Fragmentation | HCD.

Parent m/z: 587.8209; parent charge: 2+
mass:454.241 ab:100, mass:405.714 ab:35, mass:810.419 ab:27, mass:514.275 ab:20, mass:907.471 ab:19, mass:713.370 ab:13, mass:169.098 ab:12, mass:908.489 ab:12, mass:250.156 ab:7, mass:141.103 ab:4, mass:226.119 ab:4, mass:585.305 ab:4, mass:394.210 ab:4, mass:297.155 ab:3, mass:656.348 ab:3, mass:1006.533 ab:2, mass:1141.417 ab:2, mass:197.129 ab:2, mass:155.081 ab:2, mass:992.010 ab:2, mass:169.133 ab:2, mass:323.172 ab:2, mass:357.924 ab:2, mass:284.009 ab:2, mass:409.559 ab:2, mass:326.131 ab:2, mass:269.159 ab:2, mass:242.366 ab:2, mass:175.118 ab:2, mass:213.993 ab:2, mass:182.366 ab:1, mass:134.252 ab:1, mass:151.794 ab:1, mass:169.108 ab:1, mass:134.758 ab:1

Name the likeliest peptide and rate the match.
1) APVPPGAAPANGR	very high, 99%

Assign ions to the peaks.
[(141.103, "a2"), (155.081, "int. PG"), (169.098, "b2"), (169.133, "int. PV-CO"), (175.118, "y1"), (197.129, "int. PV"), (226.119, "int. PGA"), (250.156, "b3-H2O"), (297.155, "int. PGAA"), (323.172, "int. PPGA"), (394.210, "int. PPGAA"), (405.714, "y9(2+)"), (454.241, "y10(2+)"), (514.275, "y5"), (585.305, "y6"), (656.348, "y7"), (713.370, "y8"), (810.419, "y9"), (907.471, "y10"), (1006.533, "y11")]